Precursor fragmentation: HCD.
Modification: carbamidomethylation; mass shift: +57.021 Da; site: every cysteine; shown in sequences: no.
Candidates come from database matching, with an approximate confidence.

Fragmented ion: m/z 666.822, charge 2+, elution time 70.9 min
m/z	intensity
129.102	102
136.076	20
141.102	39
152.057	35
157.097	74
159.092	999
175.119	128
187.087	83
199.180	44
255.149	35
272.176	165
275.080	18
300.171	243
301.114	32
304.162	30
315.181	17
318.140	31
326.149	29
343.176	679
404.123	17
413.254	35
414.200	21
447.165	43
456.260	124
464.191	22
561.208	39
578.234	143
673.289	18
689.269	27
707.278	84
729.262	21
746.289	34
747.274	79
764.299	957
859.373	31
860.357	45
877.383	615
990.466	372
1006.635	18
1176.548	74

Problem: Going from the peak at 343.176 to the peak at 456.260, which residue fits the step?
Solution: Here the gap is 113.084, a match for leucine or isoleucine (L/I) with its residue mass of 113.084.

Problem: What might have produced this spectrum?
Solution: [+43.0058]-LWLIGENCER
Reliability: 99%
Next best: n/a

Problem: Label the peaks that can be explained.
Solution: {"159.092": "immonium W", "764.299": "y6", "343.176": "b2", "877.383": "y7", "990.466": "y8", "300.171": "int WL", "272.176": "int WL-CO", "578.234": "y4", "175.119": "y1", "456.260": "b3", "129.102": "a1", "707.278": "y5", "747.274": "y6-NH3", "1176.548": "y9", "157.097": "b1", "860.357": "y7-NH3", "447.165": "y3-NH3", "561.208": "y4-NH3", "413.254": "int WLI", "746.289": "y6-H2O", "301.114": "int GEN", "859.373": "y7-H2O", "304.162": "y2", "689.269": "y5-H2O", "464.191": "y3", "414.200": "int IGEN", "275.080": "int NC", "404.123": "int ENC", "315.181": "a2"}

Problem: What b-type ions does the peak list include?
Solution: b1, b2 and b3.

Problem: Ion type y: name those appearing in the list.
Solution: y1, y2, y3, y4, y5, y6, y7, y8 and y9.

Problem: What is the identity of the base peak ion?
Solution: You are looking at immonium W at m/z 159.092, which corresponds to the immonium ion of tryptophan.

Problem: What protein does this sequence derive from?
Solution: AP-3 complex subunit beta-1 (AP3B1, O00203), residues 500 to 509.